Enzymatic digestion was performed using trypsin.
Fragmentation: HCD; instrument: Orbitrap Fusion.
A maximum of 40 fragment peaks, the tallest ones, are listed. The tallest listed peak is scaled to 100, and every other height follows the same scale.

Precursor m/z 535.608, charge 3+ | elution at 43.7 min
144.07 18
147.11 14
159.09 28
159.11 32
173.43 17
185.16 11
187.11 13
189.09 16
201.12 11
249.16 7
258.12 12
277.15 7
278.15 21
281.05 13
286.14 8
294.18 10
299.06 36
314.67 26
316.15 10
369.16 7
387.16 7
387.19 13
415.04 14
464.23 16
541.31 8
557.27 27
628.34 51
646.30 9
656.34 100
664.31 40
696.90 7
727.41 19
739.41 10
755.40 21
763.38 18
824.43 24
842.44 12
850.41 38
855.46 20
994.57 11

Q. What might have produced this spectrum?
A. DLRDGVVSVEAWMK - 0.99

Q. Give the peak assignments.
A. 147.11 = y(1) | 159.09 = imm(W) | 159.11 = internal VS-CO | 187.11 = internal VS | 201.12 = a(2) | 258.12 = internal AW | 278.15 = y(2) | 316.15 = internal SVE | 369.16 = internal EAW-H2O | 387.16 = internal EAW | 387.19 = internal SVEA | 464.23 = y(3) | 557.27 = b(5) | 628.34 = a(6) | 646.30 = y(5)-H2O | 656.34 = b(6) | 664.31 = y(5) | 727.41 = a(7) | 755.40 = b(7) | 763.38 = y(6) | 824.43 = b(8)-H2O | 842.44 = b(8) | 850.41 = y(7)

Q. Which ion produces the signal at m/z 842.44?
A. The ion b(8) gives the peak at m/z 842.44; it corresponds to the first 8 residues (DLRDGVVS), charge 1+.

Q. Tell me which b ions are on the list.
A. b5, b6, b7 and b8.

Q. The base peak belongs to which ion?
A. Assignment for m/z 656.34: b(6), i.e. the first 6 residues (DLRDGV), charge 1+.

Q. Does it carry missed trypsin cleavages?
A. Missed after R3; count 1.